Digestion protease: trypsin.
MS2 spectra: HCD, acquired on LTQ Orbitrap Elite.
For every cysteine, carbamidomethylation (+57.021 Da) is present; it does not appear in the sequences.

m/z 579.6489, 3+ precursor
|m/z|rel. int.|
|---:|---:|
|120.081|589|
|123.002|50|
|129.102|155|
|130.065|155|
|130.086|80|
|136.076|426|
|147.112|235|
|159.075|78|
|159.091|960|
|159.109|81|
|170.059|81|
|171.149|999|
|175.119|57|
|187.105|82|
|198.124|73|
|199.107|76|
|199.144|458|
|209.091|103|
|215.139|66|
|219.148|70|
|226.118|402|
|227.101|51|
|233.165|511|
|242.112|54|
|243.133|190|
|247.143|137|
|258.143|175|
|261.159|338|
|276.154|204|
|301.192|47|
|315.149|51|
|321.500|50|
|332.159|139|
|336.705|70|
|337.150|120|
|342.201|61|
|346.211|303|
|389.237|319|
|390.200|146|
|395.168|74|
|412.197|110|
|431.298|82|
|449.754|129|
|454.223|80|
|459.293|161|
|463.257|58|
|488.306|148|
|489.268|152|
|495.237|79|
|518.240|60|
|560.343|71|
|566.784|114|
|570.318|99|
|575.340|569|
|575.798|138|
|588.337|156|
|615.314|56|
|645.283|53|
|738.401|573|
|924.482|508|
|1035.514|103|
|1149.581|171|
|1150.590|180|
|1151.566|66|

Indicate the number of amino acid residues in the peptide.
It has 14 residues.

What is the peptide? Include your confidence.
#1 VVFLEPQWYSVLEK [confident, 99%]

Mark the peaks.
- 147.112: y_1+ +K
- 276.154: y_2+ +E
- 389.237: y_3+ +L
- 488.306: y_4+ +V
- 575.340: y_5+ +S
- 738.401: y_6+ +Y
- 924.482: y_7+ +W
- 1149.581: y_9+ +PQ
- 199.144: b_2+ +VV
- 346.211: b_3+ +F
- 459.293: b_4+ +L
- 588.337: b_5+ +E
- 129.102: y_1-H2O+
- 130.086: y_1-NH3+
- 258.143: y_2-H2O+
- 1035.514: y_8-NH3+
- 566.784: y_9-NH3++
- 171.149: a_2+
- 431.298: a_4+
- 560.343: a_5+
- 187.105: int SV
- 198.124: int PQ-CO
- 199.107: int EP-CO
- 209.091: int EP-H2O
- 215.139: int LE-CO
- 219.148: int VF-CO
- 226.118: int PQ
- 227.101: int EP
- 233.165: int FL-CO
- 243.133: int LE
- 247.143: int VF
- 261.159: int FL
- 342.201: int VLE
- 390.200: int FLE
- 412.197: int PQW
- 463.257: int YSVL
- 489.268: int VFLE
- 120.081: imm F
- 136.076: imm Y
- 159.091: imm W
- 1150.590: y_9+ isotope

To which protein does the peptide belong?
Low affinity immunoglobulin gamma Fc region receptor III-B (FCGR3B, O75015), residues 27 to 40.

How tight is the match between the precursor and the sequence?
Computed m/z 579.6468, giving +3.7 ppm error.